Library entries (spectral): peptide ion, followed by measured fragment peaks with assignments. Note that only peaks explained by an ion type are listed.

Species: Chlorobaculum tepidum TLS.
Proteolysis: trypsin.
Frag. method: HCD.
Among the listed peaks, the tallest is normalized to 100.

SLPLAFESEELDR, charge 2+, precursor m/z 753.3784
* 183.149; 55 (int LP-CO)
* 185.129; 3 (int LA)
* 201.123; 8 (b2)
* 211.144; 38 (int LP)
* 219.114; 3 (int AF)
* 229.118; 2 (int LD)
* 273.119; 2 (y2-NH3)
* 277.118; 2 (int FE)
* 280.167; 2 (b3-H2O)
* 282.181; 26 (int PLA)
* 290.147; 2 (y2)
* 298.176; 8 (b3)
* 386.205; 2 (y3-NH3)
* 393.248; 2 (b4-H2O)
* 403.230; 7 (y3)
* 429.251; 4 (int PLAF)
* 464.287; 2 (b5-H2O)
* 532.273; 10 (y4)
* 558.292; 5 (int PLAFE)
* 653.319; 15 (y11^2+)
* 661.316; 5 (y5)
* 731.323; 2 (y6-NH3)
* 748.347; 30 (y6)
* 859.378; 6 (y7-H2O)
* 877.388; 32 (y7)
* 1024.456; 69 (y8)
* 1077.485; 3 (y9-H2O)
* 1095.493; 100 (y9)
* 1208.577; 33 (y10)
* 1305.629; 30 (y11)
Assignment confidence: 99%

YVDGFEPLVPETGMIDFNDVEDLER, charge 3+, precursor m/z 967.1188
* 183.149; 18 (int PL-CO)
* 197.128; 11 (int VP)
* 199.107; 35 (int EP-CO)
* 201.123; 12 (int ID-CO)
* 211.144; 41 (int PL)
* 227.103; 55 (int EP)
* 229.119; 12 (int ID)
* 235.144; 22 (a2)
* 304.161; 12 (y2)
* 310.213; 13 (int PLV)
* 320.126; 12 (int DGF)
* 328.150; 13 (int PET)
* 340.186; 11 (int EPL)
* 417.245; 43 (y3)
* 516.212; 19 (int PETGM)
* 532.273; 22 (y4)
* 629.301; 12 (int PETGMI)
* 661.314; 29 (y5)
* 711.300; 19 (b6)
* 760.383; 41 (y6)
* 875.411; 33 (y7)
* 921.430; 12 (b8)
* 989.452; 35 (y8)
* 1020.506; 14 (b9)
* 1136.522; 70 (y9)
* 1251.549; 100 (y10)
* 1364.633; 34 (y11)
* 1552.705; 19 (y13)
* 1653.757; 15 (y14)
Assignment confidence: 99%

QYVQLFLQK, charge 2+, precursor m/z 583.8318
* 214.156; 11 (int QL-CO)
* 228.135; 35 (int VQ)
* 233.165; 14 (int LF-CO)
* 235.144; 11 (int YV-CO)
* 242.150; 32 (int QL)
* 257.161; 64 (y2-H2O)
* 258.145; 72 (y2-NH3)
* 261.160; 26 (int LF)
* 263.141; 11 (int YV)
* 264.134; 100 (a2)
* 274.119; 52 (b2-H2O)
* 275.102; 14 (b2-NH3)
* 275.172; 56 (y2)
* 292.130; 32 (b2)
* 341.218; 22 (int VQL)
* 373.187; 27 (b3-H2O)
* 374.172; 30 (b3-NH3)
* 388.256; 69 (y3)
* 389.220; 49 (int QLF)
* 391.198; 28 (b3)
* 501.247; 41 (b4-H2O)
* 502.232; 38 (b4-NH3)
* 504.282; 13 (int YVQL)
* 535.325; 79 (y4)
* 574.828; 82 (p-H2O^2+)
* 614.331; 55 (b5-H2O)
* 615.312; 16 (b5-NH3)
* 648.409; 98 (y5)
* 759.441; 75 (y6-NH3)
* 761.397; 67 (b6-H2O)
* 776.468; 82 (y6)
* 874.481; 34 (b7-H2O)
* 875.534; 68 (y7)
* 1038.606; 18 (y8)
Assignment confidence: 99%

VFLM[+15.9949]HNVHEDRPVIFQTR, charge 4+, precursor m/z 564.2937
* 219.149; 78 (a2)
* 247.143; 27 (b2)
* 466.581; 26 (y11^3+)
* 508.802; 21 (y8^2+)
* 539.528; 18 (y17^4+)
* 566.318; 20 (y9^2+)
* 583.304; 59 (y14^3+)
* 583.638; 76 (y14^3+ M+1)
* 630.838; 30 (y10^2+)
* 632.317; 42 (y15^3+)
* 670.009; 41 (y16^3+)
* 699.367; 88 (y11^2+)
* 719.030; 60 (y17^3+)
* 748.901; 52 (y12^2+)
* 805.921; 89 (y13^2+)
* 860.497; 30 (y7)
* 874.451; 100 (y14^2+)
Assignment confidence: 99%